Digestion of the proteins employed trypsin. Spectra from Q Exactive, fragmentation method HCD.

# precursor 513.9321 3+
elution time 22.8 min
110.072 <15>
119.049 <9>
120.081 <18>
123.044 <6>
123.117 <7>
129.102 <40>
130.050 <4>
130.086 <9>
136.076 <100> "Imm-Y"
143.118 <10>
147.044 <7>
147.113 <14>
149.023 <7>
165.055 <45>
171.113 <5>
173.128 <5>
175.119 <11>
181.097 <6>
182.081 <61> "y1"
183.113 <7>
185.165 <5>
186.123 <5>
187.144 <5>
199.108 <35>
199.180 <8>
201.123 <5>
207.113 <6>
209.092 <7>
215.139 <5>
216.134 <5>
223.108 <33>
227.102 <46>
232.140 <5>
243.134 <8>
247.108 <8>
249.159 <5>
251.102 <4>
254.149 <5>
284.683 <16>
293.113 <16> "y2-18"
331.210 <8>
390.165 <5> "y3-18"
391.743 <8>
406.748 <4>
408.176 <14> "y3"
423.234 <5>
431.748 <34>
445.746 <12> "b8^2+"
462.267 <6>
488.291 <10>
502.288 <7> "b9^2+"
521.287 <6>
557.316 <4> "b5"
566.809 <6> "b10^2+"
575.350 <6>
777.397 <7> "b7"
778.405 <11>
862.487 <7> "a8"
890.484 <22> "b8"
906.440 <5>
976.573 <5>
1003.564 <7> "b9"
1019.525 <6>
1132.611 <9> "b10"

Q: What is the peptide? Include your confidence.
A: RKGNTYGLIEPEY, probability 99%

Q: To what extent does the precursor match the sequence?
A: The calculated m/z equals 513.9316; accordingly, the error equals +1.0 ppm.